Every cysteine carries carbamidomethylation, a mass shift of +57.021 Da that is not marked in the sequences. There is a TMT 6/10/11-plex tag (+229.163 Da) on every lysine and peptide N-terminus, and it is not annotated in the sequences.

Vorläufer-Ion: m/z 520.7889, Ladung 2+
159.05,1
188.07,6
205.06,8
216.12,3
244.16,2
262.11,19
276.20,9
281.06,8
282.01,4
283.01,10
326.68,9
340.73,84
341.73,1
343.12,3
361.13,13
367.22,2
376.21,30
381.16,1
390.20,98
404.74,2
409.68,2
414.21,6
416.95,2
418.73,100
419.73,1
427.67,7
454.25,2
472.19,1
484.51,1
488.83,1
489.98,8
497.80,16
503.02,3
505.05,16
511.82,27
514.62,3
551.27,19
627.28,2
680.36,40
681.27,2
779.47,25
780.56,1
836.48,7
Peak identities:
mz,ion
159.05,immonium W
188.07,y1-NH3
205.06,y1
262.11,y2
340.73,b4++ or y6-H2O++
361.13,y3
390.20,b5++
414.21,b2
418.73,b6++
511.82,precursor-H2O++
551.27,b3
680.36,b4
681.27,b4 isotope
779.47,b5
780.56,b5 isotope
836.48,b6
Best candidate: LAHEVGW
Assignment confidence: 99%
Modified residues: only the fixed ones
Chemical formula: C46[13C]4H74N11[15N]O12
Matched intensity: 75%
Backbone bonds with an ion: 5 of 6

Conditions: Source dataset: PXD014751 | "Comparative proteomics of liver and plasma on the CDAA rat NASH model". Origin (species): Rattus norvegicus. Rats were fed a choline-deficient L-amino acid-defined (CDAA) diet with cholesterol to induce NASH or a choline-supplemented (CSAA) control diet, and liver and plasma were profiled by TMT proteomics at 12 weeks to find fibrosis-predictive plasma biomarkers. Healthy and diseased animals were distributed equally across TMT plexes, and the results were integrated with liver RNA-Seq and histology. Experimental condition: strain: Han Wistar (RjHan:WI); time: 12 weeks on diet; diet: CDAA and CSAA animals mixed in one TMT plex. Protease used: trypsin. Setup: Orbitrap Fusion Lumos, CID. Fragment tolerance: 0.5 m/z.